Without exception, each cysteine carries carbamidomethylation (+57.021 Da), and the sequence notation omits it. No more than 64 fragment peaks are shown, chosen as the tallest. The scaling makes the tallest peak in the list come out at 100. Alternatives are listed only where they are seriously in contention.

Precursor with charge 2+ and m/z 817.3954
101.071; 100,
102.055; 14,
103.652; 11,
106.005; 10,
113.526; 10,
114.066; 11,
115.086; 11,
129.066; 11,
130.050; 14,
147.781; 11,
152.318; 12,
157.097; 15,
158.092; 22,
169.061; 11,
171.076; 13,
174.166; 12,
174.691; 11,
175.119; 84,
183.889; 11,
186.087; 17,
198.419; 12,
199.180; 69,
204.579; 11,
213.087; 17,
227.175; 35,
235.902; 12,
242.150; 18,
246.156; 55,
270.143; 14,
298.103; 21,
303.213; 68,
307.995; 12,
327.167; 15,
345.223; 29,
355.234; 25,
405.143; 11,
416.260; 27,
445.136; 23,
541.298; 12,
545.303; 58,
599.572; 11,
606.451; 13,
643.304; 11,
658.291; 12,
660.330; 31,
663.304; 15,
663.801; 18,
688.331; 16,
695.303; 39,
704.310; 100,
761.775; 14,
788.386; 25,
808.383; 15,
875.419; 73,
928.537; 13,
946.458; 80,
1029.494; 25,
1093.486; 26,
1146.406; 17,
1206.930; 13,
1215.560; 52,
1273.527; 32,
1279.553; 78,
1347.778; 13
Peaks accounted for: Imm-Q at 101.071 | Imm-E at 102.055 | y1-NH3+ at 158.092 | y1+ at 175.119 | internal QG at 186.087 | a2+ at 199.180 | b2+ at 227.175 | internal LQ at 242.150 | y2+ at 246.156 | y3+ at 345.223 | b3+ at 355.234 | internal GEM[Oxidation]A at 405.143 | y4+ at 416.260 | b5+ at 541.298 | y5+ at 545.303 | y6-NH3+ at 643.304 | y6+ at 660.330 | b6+ at 688.331 | y13-H2O++ at 695.303 | y13++ at 704.310 | y7+ at 788.386 | p-H2O++ at 808.383 | y8+ at 875.419 | y9+ at 946.458 | y10-CH4SO+ at 1029.494 | y10+ at 1093.486 | y12-CH4SO+ at 1215.560 | y12+ at 1279.553
Rank 1: LLQGEM[Oxidation]ASQDEAVAR [99%]
Elemental formula: C66H112N20O26S
Cleavages seen: 12 of 14
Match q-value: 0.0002
Organism: Brugia malayi
Observed mass: 1632.776 Da

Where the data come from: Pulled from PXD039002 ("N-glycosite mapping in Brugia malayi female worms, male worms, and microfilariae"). Source organism: Brugia malayi. Conditions of this sample: material: whole worms; time: adult male; treatment: PNGase F deglycosylation in 18O water; extract: total tryptic peptides (no enrichment). For digestion, trypsin was used. The experiment used Q Exactive as its mass spectrometer.